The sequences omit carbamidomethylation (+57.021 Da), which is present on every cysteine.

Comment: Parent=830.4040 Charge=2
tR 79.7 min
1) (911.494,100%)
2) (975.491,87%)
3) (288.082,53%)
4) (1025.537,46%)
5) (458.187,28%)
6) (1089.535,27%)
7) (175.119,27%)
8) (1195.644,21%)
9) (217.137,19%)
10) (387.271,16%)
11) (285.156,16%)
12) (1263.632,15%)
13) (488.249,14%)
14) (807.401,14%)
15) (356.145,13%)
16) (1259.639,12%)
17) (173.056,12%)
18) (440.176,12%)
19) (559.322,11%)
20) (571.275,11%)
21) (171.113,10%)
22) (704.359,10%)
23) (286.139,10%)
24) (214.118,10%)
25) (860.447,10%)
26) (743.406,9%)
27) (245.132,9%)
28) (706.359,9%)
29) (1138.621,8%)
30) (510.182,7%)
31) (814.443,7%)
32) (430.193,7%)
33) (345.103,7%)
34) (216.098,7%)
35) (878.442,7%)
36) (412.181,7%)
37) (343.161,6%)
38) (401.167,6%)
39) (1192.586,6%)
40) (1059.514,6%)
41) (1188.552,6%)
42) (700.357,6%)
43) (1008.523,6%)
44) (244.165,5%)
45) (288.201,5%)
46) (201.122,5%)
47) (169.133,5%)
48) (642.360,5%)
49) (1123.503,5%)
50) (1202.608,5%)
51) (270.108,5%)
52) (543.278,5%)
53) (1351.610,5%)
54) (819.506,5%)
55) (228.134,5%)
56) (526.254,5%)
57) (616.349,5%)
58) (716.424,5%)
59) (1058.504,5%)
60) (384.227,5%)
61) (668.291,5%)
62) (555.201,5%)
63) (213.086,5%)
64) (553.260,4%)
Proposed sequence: DGDLGLNPATM(ox)GDVIR [0.99]
Chemical formula: C68H114N20O26S
Calculated mass: 1658.7934 Da
Matched intensity: 75%
Source protein: Ribosome-recycling factor (frr, Q1LNF5)
Observed mass: 1658.793 Da
Stretches of unproven order: D1-G2, G12-D13
What each peak is: y1 = 175.119 | y2 = 288.201 | y3 = 387.271 | y5 = 559.322 | y6 = 706.359 | y7 = 807.401 | y8 = 878.442 | y9 = 975.491 | y9^2 = 488.249 | y10 = 1089.535 | y11 = 1202.608 | y12 = 1259.639 | b2 = 173.056 | b3 = 288.082 | b4 = 401.167 | b5 = 458.187 | b6 = 571.275 | y6-CH4SO = 642.360 | y7-CH4SO = 743.406 | y8-CH4SO = 814.443 | y9-CH4SO = 911.494 | y10-CH4SO = 1025.537 | y11-CH4SO = 1138.621 | y12-CH4SO = 1195.644 | b5-H2O = 440.176 | b6-H2O = 553.260 | b7-NH3 = 668.291 | a5 = 430.193 | a6 = 543.278 | int. LG = 171.113 | int. LN = 228.134 | int. GLN = 285.156 | int. GDL = 286.139 | int. GDLG = 343.161

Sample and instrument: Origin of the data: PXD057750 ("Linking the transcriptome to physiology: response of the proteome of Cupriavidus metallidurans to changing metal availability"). Sample origin: Cupriavidus metallidurans CH34. Conditions of this sample: medium: Tris-buffered mineral salt medium with sodium gluconate. The protease used was trypsin. Fragment spectra were generated by HCD and measured on Orbitrap Exploris 480.